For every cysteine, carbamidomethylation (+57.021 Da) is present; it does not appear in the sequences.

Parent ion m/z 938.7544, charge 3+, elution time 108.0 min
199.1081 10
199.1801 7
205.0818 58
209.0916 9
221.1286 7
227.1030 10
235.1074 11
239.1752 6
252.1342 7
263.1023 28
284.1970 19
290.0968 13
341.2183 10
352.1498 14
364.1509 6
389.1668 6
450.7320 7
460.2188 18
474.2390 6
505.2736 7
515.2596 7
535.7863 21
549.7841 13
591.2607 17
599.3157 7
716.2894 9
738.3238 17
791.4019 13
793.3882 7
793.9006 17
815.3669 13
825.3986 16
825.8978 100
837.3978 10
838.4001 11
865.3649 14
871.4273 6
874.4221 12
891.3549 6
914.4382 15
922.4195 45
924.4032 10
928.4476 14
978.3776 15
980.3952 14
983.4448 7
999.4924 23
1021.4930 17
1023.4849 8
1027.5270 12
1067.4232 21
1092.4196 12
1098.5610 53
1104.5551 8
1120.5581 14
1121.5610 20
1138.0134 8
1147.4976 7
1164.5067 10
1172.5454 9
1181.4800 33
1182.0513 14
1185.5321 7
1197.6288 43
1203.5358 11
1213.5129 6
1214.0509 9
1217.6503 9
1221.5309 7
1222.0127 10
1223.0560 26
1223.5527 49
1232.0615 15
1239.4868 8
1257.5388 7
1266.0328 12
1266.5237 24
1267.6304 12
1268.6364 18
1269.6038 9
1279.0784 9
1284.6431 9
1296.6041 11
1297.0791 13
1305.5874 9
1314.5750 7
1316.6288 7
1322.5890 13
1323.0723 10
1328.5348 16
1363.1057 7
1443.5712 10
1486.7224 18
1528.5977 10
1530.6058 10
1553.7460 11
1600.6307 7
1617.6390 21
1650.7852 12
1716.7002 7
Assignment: GILGYTEHQVVSSDFNSDTHSSTFDA
Probability: 99%
Modified residues: none
Molecular formula: C121H176N32O46
Calculated monoisotopic mass: 2813.2416 Da
Mass error: -0.1 ppm
Matched intensity: 51%
Cleavages seen: 18 of 25
Source protein: Glyceraldehyde-3-phosphate dehydrogenase (GAPDH, P04406)
Residues: 272-297
Precursor neutral mass: 2813.241 Da
Order taken from the database: G1-I2, Y5-H8, T19-S21, S22-T23
Fragment ions:
205.0818: y2
1098.5610: b10
1223.5527: b23-NH3(2+)
1197.6288: b11
1181.4800: y11
263.1023: internal-DF
1223.0560: b23-H2O(2+)
1266.5237: y23(2+) 13C
999.4924: b9
1067.4232: y10
1617.6390: y15
284.1970: b3
1268.6364: b12-NH3 13C
1486.7224: b14
1328.5348: y12
1232.0615: b23(2+)
865.3649: y8
980.3952: y9
352.1498: y3
549.7841: b10(2+)
1322.5890: y24(2+)
1297.0791: b24-NH3(2+)
290.0968: internal-SSD
874.4221: b16(2+)
1267.6304: b12-NH3
1266.0328: y23(2+)
1296.6041: b24-H2O(2+)
235.1074: internal-DF-CO
341.2183: b4
1530.6058: y14
1443.5712: y13
1305.5874: b24(2+)
1172.5454: b22-H2O(2+)
1284.6431: b12
1138.0134: b21(2+)
1363.1057: b25(2+)
1147.4976: y21-NH3(2+)
1716.7002: y16
599.3157: b11(2+)
1257.5388: y23-NH3(2+)
1600.6307: y15-NH3
389.1668: internal-VSSD
364.1509: internal-TFD
871.4273: b8

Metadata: Taxonomy: Homo sapiens. Recorded for this sample: material: glioblastoma cell line cells. Peptides were fragmented with HCD.